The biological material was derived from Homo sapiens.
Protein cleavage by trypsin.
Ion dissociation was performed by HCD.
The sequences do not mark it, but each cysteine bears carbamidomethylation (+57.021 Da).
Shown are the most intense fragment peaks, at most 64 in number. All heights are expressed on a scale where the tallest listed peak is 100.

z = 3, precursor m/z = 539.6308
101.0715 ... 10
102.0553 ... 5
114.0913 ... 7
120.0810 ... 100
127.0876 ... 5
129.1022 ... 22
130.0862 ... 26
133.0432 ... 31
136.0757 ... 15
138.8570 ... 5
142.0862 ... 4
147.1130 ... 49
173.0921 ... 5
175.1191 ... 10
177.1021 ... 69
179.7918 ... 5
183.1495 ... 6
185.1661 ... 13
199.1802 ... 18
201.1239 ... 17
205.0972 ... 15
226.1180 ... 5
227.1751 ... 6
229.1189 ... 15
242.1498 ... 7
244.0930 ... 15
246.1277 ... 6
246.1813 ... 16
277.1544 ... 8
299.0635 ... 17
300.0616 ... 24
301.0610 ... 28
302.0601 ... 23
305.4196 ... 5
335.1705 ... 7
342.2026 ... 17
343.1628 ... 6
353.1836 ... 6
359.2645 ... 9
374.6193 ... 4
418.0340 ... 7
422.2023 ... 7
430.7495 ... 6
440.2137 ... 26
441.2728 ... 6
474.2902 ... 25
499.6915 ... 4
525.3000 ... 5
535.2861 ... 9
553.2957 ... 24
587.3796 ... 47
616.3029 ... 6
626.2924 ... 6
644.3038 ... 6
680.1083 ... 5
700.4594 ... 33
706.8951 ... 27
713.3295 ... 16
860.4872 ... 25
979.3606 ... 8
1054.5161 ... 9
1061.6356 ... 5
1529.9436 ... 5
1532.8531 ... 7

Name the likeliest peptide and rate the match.
- GFPPSASLCLLDLVK (99%)

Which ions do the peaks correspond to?
120.0810 immonium F, 177.1021 a2, 147.1130 y1, 587.3796 y5, 700.4594 y6, 133.0432 immonium C(cam), 706.8951 y13++, 440.2137 int PPSAS, 130.0862 y1-NH3, 474.2902 y4, 860.4872 y7, 553.2957 int PPSASL, 129.1022 y1-H2O, 199.1802 int LL-CO, 201.1239 int SL, 342.2026 int LLD, 246.1813 y2, 229.1189 int LD, 205.0972 b2, 359.2645 y3, 227.1751 int LL, 441.2728 int LDLV, 430.7495 y7++, 343.1628 int PSAS, 644.3038 b7, 353.1836 int PPSA, 626.2924 b7-H2O